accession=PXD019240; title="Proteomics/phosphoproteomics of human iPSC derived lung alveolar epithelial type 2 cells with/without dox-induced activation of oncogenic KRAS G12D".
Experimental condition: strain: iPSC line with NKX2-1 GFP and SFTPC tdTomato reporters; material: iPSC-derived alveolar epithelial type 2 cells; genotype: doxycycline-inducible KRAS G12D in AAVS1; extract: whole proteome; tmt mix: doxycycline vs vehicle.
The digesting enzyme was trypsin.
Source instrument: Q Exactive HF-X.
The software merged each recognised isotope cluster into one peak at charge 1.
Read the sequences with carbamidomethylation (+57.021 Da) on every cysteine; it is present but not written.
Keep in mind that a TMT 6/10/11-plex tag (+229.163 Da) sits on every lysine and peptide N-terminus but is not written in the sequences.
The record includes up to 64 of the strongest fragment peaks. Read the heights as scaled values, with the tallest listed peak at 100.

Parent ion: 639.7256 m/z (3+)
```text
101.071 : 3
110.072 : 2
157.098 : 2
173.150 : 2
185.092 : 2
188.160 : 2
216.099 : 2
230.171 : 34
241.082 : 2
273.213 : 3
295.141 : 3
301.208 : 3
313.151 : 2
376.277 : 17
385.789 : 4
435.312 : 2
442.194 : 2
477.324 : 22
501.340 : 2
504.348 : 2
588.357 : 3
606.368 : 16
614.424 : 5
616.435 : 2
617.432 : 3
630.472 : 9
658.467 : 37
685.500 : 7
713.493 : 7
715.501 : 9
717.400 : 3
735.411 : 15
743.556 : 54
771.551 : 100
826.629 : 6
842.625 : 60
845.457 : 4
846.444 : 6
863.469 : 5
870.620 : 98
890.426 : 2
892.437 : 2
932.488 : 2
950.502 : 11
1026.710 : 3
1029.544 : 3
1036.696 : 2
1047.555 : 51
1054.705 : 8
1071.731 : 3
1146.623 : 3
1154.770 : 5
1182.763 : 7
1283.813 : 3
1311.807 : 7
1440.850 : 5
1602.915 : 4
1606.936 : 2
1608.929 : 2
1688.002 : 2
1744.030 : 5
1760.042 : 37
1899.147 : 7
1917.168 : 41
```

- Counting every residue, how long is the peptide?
  The peptide has 11 residues.

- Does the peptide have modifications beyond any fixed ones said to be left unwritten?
  No.

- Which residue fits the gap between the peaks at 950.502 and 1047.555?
  They sit 97.053 apart, and that matches proline (P) (residue mass 97.053).

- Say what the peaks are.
  * 376.277 = y1 +K
* 477.324 = y2 +T
* 606.368 = y3 +E
* 735.411 = y4 +E
* 863.469 = y5 +Q
* 950.502 = y6 +S
* 1047.555 = y7 +P
* 1146.623 = y8 +V
* 301.208 = b1 +A
* 658.467 = b2 +K
* 771.551 = b3 +L
* 870.620 = b4 +V
* 1054.705 = b6 +PS
* 1182.763 = b7 +Q
* 1311.807 = b8 +E
* 1440.850 = b9 +E
* 588.357 = y3-H2O
* 717.400 = y4-H2O
* 845.457 = y5-H2O
* 846.444 = y5-NH3
* 932.488 = y6-H2O
* 1029.544 = y7-H2O
* 1036.696 = b6-H2O
* 273.213 = a1
* 630.472 = a2
* 743.556 = a3
* 842.625 = a4
* 1026.710 = a6
* 1154.770 = a7
* 1283.813 = a8
* 1917.168 = p
* 157.098 = int. PS-CO
* 185.092 = int. PS
* 216.099 = int. SQ
* 295.141 = int. PSQ-H2O
* 313.151 = int. PSQ
* 442.194 = int. PSQE
* 101.071 = immonium Q
* 230.171 = intact tag

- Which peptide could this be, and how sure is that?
  * AKLVPSQEETK (0.99)

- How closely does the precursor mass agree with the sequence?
  Calculated m/z 639.7256 implies an error of -0.1 ppm.